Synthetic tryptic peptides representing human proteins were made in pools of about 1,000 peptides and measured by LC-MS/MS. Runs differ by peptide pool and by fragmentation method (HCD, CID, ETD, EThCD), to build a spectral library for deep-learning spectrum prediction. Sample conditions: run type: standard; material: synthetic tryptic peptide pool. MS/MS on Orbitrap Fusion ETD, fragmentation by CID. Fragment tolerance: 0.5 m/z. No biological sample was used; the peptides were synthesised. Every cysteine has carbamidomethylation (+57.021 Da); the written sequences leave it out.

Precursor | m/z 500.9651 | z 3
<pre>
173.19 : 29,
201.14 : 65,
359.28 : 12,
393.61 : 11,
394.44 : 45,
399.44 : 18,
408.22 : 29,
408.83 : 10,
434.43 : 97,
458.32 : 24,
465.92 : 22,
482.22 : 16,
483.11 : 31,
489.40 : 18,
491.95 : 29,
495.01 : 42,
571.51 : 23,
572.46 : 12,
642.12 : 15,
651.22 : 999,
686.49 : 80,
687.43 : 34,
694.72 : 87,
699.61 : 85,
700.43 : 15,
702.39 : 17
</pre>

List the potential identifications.
1) ISPRDFVDLVLVK | high

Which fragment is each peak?
651.22 [y11^2] | 434.43 [y11^3] | 694.72 [y12^2] | 686.49 [y6] | 201.14 [b2] | 495.01 [precursor-H2O^3] | 687.43 [y6+i] | 173.19 [a2] | 408.22 [b7^2] | 458.32 [y4] | 571.51 [y5] | 465.92 [b8^2] | 359.28 [y3]